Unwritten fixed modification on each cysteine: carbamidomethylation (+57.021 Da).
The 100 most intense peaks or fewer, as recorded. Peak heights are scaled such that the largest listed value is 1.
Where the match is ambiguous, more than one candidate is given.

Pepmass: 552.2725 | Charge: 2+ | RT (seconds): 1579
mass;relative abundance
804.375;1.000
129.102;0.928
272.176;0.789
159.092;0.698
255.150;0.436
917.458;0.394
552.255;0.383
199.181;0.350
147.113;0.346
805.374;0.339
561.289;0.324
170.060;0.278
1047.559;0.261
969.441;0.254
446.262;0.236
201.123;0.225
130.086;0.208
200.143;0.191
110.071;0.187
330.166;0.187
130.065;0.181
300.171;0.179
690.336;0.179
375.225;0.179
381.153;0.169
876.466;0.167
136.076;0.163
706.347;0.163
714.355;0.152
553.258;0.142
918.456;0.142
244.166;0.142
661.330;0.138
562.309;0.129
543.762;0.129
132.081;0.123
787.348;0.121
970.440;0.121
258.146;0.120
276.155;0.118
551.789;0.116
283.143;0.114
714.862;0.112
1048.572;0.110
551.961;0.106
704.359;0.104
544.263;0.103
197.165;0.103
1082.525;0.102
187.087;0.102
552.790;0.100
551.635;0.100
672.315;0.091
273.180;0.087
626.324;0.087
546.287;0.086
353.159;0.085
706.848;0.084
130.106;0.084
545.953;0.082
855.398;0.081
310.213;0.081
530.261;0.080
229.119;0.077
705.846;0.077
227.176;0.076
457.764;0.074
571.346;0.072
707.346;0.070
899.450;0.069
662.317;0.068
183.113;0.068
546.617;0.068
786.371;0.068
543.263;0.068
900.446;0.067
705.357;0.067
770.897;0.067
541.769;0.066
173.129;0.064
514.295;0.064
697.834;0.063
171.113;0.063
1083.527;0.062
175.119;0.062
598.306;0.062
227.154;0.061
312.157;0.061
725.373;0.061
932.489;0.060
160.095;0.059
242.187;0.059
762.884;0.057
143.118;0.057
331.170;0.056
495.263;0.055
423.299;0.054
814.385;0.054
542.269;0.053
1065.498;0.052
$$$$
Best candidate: WLNEN[+0.9840]AVEK
Confidence in the match: confident
PTMs: deamidation on N5
Elemental formula: C49H74N12O17
Calculated mass: 1102.5295 Da
Intensity explained: 46%
Cleavages seen: 8 of 8
Interpreted peaks:
804.375 → y7+
129.102 → y1-H2O+
272.176 → a2+
159.092 → Imm-W
917.458 → y8+
147.113 → y1+
805.374 → y7+ isotope
561.289 → y5+
446.262 → y4+
130.086 → y1-NH3+
300.171 → b2+
690.336 → y6+
375.225 → y3+
918.456 → y8+ isotope
543.762 → precursor-NH3++
787.348 → y7-NH3+
258.146 → y2-H2O+
276.155 → y2+
544.263 → precursor-NH3++ isotope
672.315 → y6-H2O+
273.180 → a2+ isotope
130.106 → y1-H2O+ isotope
899.450 → y8-H2O+
786.371 → y7-H2O+
543.263 → b4+
900.446 → y8-H2O+ isotope
160.095 → Imm-W isotope

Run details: The origin of the sample is Mus musculus. The sample: material: primary myoblasts; genotype: floxed control (Tnf flox); time: 2 days differentiation; extract: cytoplasmic protein fraction. The proteins were cleaved with trypsin. MS instrument: Orbitrap Exploris 480 | fragmentation: HCD.